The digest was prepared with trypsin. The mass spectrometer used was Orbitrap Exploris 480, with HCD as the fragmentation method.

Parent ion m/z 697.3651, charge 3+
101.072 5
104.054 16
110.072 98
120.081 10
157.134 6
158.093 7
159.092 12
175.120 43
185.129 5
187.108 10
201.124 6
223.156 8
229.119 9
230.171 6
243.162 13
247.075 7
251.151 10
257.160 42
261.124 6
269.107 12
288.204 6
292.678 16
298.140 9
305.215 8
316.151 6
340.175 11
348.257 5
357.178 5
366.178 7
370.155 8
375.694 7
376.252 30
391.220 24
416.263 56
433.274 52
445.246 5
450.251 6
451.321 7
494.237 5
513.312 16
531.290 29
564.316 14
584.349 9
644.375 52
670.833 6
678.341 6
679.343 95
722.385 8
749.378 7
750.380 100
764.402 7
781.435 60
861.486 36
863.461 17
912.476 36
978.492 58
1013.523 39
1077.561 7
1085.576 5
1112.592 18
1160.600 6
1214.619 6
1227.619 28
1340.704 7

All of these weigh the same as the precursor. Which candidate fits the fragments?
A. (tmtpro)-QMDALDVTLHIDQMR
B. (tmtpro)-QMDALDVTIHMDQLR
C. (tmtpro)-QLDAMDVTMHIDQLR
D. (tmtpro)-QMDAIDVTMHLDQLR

Choice D ((tmtpro)-QMDAIDVTMHLDQLR). Matching b and y ions: 13 for A, 16 for B, 15 for C and 19 for D.

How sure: secure
Explained peaks: 175.12 (y1); 288.20 (y2); 416.26 (y3); 531.29 (y4); 644.38 (y5); 781.44 (y6); 391.22 (y6++); 912.48 (y7); 1013.52 (y8); 1112.59 (y9); 1227.62 (y10); 1340.70 (y11); 433.27 (b1); 564.32 (b2); 679.34 (b3); 750.38 (b4); 863.46 (b5); 978.49 (b6); 1077.56 (b7); 158.09 (y1-NH3); 764.40 (y6-NH3); 1160.60 (b8-H2O); 722.39 (a4); 157.13 (AI-CO internal); 185.13 (AI internal); 201.12 (VT internal); 223.16 (HL-CO internal); 229.12 (ID internal); 247.08 (MD internal); 251.15 (HL internal); 269.11 (MH internal); 298.14 (DVT-H2O internal); 316.15 (DVT internal); 357.18 (LDQ internal); 366.18 (HLD internal); 370.16 (TMH internal); 494.24 (HLDQ internal); 101.07 (imm. Q); 104.05 (imm. M); 110.07 (imm. H); 305.22 (cleaved tag)